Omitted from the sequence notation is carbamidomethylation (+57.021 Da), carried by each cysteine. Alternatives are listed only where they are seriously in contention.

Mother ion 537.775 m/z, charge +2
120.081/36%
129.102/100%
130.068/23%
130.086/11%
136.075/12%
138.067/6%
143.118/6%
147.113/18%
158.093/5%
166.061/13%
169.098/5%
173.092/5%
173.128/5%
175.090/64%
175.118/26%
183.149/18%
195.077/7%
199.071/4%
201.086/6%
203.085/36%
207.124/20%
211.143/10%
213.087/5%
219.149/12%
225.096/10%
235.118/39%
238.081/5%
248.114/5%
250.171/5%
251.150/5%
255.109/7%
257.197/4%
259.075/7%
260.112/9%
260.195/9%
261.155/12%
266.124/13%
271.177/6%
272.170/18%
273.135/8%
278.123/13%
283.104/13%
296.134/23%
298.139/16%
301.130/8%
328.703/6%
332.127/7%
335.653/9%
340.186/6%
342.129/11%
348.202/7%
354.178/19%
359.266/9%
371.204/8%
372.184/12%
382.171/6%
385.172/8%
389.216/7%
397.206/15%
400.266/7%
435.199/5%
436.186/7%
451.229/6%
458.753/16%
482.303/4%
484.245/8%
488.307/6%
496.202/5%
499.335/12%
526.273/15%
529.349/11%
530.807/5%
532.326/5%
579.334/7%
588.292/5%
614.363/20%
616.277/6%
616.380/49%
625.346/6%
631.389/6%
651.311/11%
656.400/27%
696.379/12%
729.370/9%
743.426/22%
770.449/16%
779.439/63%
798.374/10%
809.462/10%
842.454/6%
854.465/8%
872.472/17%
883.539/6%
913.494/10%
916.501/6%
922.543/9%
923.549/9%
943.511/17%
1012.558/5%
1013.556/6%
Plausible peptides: {"MAESPAEVLK": "good"}
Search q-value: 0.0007 | Taxon: Cupriavidus metallidurans | Observed mass: 1073.535 Da | Order not shown by the fragments: P5-A6
Matched peaks:
- 129.102: y1-18
- 130.086: y1-17
- 147.113: y1
- 175.090: a2
- 203.085: b2
- 260.195: y2
- 328.703: y6^2
- 332.127: b3
- 359.266: y3
- 488.307: y4
- 656.400: y6
- 743.426: y7
- 854.465: y8-18
- 872.472: y8
- 943.511: y9

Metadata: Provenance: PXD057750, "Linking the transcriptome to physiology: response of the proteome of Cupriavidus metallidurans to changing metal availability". Sample species: Cupriavidus metallidurans CH34. Sample conditions: medium: Tris-buffered mineral salt medium with sodium gluconate. Digestion protease: trypsin. Instrument: Orbitrap Exploris 480 (fragmentation by HCD).